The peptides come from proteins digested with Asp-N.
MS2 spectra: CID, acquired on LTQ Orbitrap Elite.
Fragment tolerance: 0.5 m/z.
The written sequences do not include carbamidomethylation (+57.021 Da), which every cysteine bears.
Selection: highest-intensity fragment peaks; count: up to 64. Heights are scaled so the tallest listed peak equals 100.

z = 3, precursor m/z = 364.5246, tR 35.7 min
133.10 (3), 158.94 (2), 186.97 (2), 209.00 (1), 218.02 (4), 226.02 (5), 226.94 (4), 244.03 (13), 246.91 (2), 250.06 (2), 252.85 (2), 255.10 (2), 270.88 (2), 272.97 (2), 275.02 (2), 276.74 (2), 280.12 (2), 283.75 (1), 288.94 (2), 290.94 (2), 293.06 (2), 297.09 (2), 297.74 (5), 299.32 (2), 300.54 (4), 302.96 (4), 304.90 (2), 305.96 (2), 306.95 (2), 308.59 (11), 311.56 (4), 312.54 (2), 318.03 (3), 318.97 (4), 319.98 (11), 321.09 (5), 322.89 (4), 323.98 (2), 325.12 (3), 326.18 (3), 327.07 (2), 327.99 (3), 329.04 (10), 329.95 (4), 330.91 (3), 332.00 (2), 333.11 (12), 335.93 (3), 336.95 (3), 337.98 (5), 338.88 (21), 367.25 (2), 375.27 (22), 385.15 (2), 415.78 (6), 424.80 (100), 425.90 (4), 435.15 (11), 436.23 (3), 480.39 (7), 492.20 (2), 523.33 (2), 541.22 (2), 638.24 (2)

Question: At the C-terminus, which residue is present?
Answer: It is arginine (R).

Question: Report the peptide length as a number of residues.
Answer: Its length is 9 residues.

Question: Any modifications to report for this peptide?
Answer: No, none.

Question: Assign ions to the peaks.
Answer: 337.98: y2 +YR; 435.15: y3 +P; 492.20: y4 +G; 375.27: y6^2 +RT; 424.80: y7^2 +V; 244.03: b2 +DQ; 329.04: b6^2; 226.02: b2-H2O; 325.12: b3-H2O; 319.98: y2-H2O or b6-H2O^2; 436.23: y3 isotope

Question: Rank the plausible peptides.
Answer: DQVRTGPYR
How sure: confident
Close rivals: none